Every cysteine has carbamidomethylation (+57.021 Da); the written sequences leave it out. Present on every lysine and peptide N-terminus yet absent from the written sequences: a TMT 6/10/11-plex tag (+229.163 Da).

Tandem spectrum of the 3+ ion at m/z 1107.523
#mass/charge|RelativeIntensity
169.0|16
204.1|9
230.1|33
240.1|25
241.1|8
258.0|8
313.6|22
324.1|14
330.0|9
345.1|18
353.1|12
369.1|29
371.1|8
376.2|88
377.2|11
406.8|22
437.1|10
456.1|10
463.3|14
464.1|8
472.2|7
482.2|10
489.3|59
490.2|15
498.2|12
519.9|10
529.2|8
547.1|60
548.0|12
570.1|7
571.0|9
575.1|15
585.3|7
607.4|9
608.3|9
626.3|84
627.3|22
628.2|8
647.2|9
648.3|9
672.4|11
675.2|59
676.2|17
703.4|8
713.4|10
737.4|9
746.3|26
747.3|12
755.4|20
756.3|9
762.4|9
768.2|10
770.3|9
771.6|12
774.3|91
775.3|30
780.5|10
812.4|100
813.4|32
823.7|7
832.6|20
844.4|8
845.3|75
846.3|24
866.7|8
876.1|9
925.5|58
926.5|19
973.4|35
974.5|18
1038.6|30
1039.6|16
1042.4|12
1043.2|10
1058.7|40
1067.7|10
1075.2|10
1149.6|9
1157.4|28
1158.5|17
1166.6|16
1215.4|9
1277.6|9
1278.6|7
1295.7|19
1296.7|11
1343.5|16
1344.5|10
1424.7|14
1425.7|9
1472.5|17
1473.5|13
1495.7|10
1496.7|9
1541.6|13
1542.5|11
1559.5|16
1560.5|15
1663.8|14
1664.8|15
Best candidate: DSDQVAQS[Phospho]DGEESPAAEEQLLGEHIK 0.80; or DSDQVAQSDGEES[Phospho]PAAEEQLLGEHIK 0.15
Source protein: Protein transport protein Sec31A (SEC31A, O94979) | Location: 520-545 | Taxon: Homo sapiens
Annotated peaks (first sequence): 376.2 = y1, 489.3 = y2, 626.3 = y3, 313.6 = y3^2, 755.4 = y4, 812.4 = y5, 406.8 = y5^2, 925.5 = y6, 463.3 = y6^2, 1038.6 = y7, 519.9 = y7^2, 1166.6 = y8, 1295.7 = y9, 648.3 = y9^2, 1424.7 = y10, 1495.7 = y11, 1663.8 = y13, 832.6 = y13^2, 876.1 = y14^2, 345.1 = b1, 547.1 = b3, 675.2 = b4, 774.3 = b5, 845.3 = b6, 973.4 = b7, 472.2 = y2-NH3, 529.2 = b3-H2O, 1042.4 = b8-H3PO4, 1157.4 = b9-H3PO4, 1343.5 = b11-H3PO4, 1472.5 = b12-H3PO4, 780.5 = b13-H3PO4^2, 647.2 = a4, 746.3 = a5, 1149.6 = b20-H3PO4^2 or y8-NH3, 377.2 = y1 13C, 490.2 = y2 13C, 548.0 = b3 13C, 627.3 = y3 13C, 676.2 = b4 13C, 775.3 = b5 13C, 813.4 = y5 13C, 846.3 = b6 13C, 926.5 = y6 13C, 974.5 = b7 13C, 1039.6 = y7 13C, 1043.2 = b8-H3PO4 13C, 1158.5 = b9-H3PO4 13C, 1296.7 = y9 13C, 1344.5 = b11-H3PO4 13C, 1425.7 = y10 13C, 1473.5 = b12-H3PO4 13C, 1496.7 = y11 13C, 1664.8 = y13 13C

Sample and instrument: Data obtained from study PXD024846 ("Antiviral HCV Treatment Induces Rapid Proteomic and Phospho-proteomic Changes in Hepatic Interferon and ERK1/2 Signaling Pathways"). The material is from Homo sapiens. The spectra were recorded on Orbitrap Fusion. Fragment masses are of low resolution, good to about 0.5 m/z.